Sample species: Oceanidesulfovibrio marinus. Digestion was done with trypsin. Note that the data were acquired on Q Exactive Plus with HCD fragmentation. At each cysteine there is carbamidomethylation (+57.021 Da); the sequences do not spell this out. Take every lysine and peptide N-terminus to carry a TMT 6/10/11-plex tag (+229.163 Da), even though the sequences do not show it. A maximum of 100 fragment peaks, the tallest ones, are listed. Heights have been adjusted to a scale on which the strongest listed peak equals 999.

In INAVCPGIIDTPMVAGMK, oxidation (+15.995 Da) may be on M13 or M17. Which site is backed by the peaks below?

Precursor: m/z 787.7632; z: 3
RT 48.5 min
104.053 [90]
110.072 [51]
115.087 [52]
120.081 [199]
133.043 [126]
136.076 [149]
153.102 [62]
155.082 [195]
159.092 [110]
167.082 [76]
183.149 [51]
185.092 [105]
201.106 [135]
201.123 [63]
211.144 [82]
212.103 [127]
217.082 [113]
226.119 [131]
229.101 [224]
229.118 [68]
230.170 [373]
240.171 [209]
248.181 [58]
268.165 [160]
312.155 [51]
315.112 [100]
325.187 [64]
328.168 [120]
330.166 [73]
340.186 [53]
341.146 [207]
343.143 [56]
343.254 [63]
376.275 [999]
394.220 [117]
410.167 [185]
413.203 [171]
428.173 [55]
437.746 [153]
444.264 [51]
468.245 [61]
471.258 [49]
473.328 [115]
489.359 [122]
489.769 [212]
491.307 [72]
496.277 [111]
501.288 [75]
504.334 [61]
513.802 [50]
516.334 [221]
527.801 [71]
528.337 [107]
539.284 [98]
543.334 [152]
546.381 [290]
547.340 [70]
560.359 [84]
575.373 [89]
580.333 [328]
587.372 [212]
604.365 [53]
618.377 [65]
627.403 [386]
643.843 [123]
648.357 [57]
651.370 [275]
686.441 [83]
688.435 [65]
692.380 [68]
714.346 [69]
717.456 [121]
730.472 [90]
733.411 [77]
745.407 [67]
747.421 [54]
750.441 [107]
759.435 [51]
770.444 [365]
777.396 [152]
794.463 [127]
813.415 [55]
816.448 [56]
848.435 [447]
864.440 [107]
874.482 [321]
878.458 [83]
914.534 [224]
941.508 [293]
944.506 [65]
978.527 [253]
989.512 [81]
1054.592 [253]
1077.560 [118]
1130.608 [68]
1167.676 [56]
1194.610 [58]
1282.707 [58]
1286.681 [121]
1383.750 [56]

INAVCPGIIDTPMVAGM(ox)K, with M17 as the site. Evidence: y3 at 580.333, y4 at 651.370 and y5 at 750.441. Fits M17. Does not fit M13.

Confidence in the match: 99%
Peak identities: 104.053 imm. M, 133.043 imm. C(cam), 230.170 whole tag, 268.165 int. PGI, 312.155 int. IDT-H2O, 315.112 int. CPG, 328.168 int. PMV, 330.166 int. IDT, 343.254 b1, 376.275 y1, 489.769 y7²⁺, 496.277 int. PGIID, 516.334 y3-CH4SO, 528.337 b3, 580.333 y3, 587.372 y4-CH4SO, 627.403 b4, 651.370 y4, 686.441 y5-CH4SO, 733.411 y5-NH3, 750.441 y5, 914.534 y7-CH4SO, 941.508 b7, 978.527 y7, 1054.592 b8, 1130.608 y9-CH4SO, 1167.676 b9, 1194.610 y9, 1282.707 b10, 1383.750 b11